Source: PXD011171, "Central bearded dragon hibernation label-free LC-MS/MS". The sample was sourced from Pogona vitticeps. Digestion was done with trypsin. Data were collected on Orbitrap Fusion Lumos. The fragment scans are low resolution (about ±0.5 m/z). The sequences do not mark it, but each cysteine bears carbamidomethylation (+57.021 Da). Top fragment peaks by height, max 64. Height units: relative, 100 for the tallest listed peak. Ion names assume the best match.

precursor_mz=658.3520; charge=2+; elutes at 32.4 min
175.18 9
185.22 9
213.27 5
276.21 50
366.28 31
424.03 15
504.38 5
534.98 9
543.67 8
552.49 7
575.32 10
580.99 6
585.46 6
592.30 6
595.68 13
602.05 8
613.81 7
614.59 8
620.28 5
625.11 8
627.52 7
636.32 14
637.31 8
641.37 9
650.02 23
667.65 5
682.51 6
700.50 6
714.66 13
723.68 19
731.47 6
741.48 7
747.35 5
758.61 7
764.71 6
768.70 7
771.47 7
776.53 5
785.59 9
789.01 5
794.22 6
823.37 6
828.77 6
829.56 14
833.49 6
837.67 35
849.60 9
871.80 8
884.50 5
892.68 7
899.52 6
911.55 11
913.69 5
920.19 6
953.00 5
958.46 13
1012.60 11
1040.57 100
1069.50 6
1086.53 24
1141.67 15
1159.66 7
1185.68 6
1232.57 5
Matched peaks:
175.18	y1 +R
276.21	y2 +T
504.38	y4 +VE
575.32	y5 +A
731.47	y6 +R
366.28	y6++
424.03	y7++ +D
552.49	y9++ +QE
602.05	y10++ +V
213.27	b2 +IV
585.46	b5 +QED
741.48	b6 +R
911.55	b8 +AV
1040.57	b9 +E
1141.67	b10 +T
958.46	y8-NH3
1086.53	y9-NH3
1185.68	y10-NH3
185.22	a2
1012.60	a9
Ranked matches:
- IVQEDRAVETR [99%]
Modified residues: none | Precursor error: +0.2 ppm | Explained intensity: 48% | Backbone bonds with an ion: 9 of 10 | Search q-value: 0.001 | Organism: Pogona vitticeps | Precursor neutral mass: 1314.689 Da